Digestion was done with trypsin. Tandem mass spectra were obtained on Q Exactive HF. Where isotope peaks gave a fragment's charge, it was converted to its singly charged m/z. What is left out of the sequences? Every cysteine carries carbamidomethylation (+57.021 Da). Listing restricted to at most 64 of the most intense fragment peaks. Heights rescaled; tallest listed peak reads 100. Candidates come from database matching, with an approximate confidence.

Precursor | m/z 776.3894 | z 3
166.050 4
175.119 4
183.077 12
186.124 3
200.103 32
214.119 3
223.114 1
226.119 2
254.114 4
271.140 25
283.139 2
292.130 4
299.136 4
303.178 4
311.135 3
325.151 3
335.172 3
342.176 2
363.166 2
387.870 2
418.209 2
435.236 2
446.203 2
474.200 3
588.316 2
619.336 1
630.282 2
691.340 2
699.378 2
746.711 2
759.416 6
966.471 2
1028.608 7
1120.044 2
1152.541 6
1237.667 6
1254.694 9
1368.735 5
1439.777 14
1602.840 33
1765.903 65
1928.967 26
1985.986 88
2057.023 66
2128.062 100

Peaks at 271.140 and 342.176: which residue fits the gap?
Gap of 71.036 observed, consistent with residue mass 71.037 for alanine (A).

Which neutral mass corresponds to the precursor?
2326.146 Da [(m/z − 1.00728) × 3].

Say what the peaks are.
mz,ion
175.119,y1
183.077,b2-NH3
200.103,b2
254.114,b3-NH3
271.140,b3
283.139,internal-ANP
292.130,internal-AGY
325.151,b4-NH3
342.176,b4
363.166,internal-AAGY
418.209,y3-NH3
435.236,y3
446.203,internal-YANP
619.336,y10-NH3++
759.416,y6
1028.608,y8
1120.044,y19-NH3++
1237.667,y10-NH3
1254.694,y10
1368.735,y11
1439.777,y12
1602.840,y13
1765.903,y14
1928.967,y15
1985.986,y16
2057.023,y17
2128.062,y18

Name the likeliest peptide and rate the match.
1. AQAAGYYYANPELRPNLPYR (99%)

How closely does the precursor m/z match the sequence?
Taking 776.3904 as the calculated m/z, the error equals -1.3 ppm.

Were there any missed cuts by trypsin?
No missed sites.